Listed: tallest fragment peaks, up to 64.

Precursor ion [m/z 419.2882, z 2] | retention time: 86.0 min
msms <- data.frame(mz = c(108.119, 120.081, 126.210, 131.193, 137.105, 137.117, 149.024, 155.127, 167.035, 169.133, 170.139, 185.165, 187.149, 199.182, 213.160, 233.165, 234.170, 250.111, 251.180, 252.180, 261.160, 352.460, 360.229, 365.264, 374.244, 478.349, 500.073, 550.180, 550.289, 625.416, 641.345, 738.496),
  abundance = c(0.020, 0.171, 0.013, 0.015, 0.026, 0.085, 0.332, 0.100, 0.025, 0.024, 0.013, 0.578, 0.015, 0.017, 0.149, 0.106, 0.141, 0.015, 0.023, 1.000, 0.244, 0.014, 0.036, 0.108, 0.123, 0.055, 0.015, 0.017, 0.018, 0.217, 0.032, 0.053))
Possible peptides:
1. VLFLIPK[Label:13C(6)15N(2)]	0.99
Theoretical neutral mass: 836.5615 Da; Mass error: +0.4 ppm; Explained intensity: 83%; Precursor neutral mass: 836.562 Da; Order not shown by the fragments: none
Identified fragments: 252.180 (y2) | 185.165 (a2) | 261.160 (internal LF) | 625.416 (y5) | 120.081 (immonium F) | 213.160 (b2) | 234.170 (y2-H2O) | 374.244 (internal LFL) | 365.264 (y3) | 233.165 (internal LF-CO) | 155.127 (y1) | 137.117 (y1-H2O) | 478.349 (y4) | 738.496 (y6) | 360.229 (b3)

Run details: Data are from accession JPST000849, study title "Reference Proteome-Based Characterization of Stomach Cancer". Species sampled: Homo sapiens. Conditions of this sample: strain: SNU-1; material: cells; health: stomach cancer; fraction: fraction 7. Proteins were cut into peptides with trypsin. The peptide ions were fragmented by HCD; the mass spectrometer was Q Exactive.